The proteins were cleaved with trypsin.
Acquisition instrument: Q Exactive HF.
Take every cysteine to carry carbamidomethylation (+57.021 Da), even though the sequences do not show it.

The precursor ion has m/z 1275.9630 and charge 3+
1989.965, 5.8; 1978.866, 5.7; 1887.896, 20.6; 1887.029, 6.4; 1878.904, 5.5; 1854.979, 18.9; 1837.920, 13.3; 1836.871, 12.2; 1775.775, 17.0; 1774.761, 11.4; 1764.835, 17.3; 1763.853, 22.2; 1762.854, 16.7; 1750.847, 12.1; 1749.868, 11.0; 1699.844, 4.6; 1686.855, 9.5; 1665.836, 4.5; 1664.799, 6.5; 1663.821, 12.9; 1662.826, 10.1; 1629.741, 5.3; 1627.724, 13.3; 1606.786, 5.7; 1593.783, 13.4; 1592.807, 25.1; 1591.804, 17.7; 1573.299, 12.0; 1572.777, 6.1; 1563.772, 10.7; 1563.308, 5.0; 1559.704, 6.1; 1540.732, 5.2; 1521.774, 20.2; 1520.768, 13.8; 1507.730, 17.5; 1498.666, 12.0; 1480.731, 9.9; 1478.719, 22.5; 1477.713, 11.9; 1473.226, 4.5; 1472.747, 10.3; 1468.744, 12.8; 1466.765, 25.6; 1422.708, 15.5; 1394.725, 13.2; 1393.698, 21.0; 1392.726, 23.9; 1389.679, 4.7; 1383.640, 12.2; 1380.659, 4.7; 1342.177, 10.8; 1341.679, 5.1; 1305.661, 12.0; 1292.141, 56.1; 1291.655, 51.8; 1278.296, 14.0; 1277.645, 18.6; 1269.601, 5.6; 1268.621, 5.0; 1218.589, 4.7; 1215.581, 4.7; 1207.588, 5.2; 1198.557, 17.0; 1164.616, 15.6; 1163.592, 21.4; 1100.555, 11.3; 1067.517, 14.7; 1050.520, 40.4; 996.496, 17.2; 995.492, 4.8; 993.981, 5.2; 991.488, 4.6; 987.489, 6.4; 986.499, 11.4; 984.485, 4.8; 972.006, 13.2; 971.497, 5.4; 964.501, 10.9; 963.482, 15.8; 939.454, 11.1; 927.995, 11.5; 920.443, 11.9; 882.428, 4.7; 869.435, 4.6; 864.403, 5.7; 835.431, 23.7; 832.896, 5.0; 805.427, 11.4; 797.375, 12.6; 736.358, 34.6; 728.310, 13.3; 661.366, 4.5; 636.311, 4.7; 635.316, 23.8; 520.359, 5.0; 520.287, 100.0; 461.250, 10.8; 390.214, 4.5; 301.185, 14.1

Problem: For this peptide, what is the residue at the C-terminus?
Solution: It is arginine (R).

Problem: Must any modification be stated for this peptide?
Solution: Yes. To report: oxidation on M4.

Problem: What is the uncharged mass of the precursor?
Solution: Result 3824.867 Da; calc: (m/z − 1.00728) × 3.

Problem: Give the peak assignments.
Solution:
y4: 520.287
y5: 635.316
y6: 736.358
y7: 835.431
y8: 963.482
y9: 1050.520
y10: 1163.592
y11: 1291.655
y12: 1392.726
y13: 1520.768
y14: 1591.804
y15: 1662.826
y16: 1749.868
b9: 987.489
b10: 1100.555
b11: 1215.581
b13: 1477.713
b16: 1762.854
b18: 1989.965
b18^2: 995.492
b11-NH3: 1198.557
b18-H2O^2: 986.499
y13 isotope: 1521.774
y14 isotope: 1592.807
y15 isotope: 1663.821
b16 isotope: 1763.853

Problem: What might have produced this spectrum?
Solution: LNFM[+15.9949]GSAHLIDYVDAVNLSSAAQTQLSQVTDPTFR
Confidence in the match: 98%

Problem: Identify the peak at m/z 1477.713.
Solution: m/z 1477.713 is assigned as b13, that is, the first 13 residues (LNFMGSAHLIDYV), charge 1+.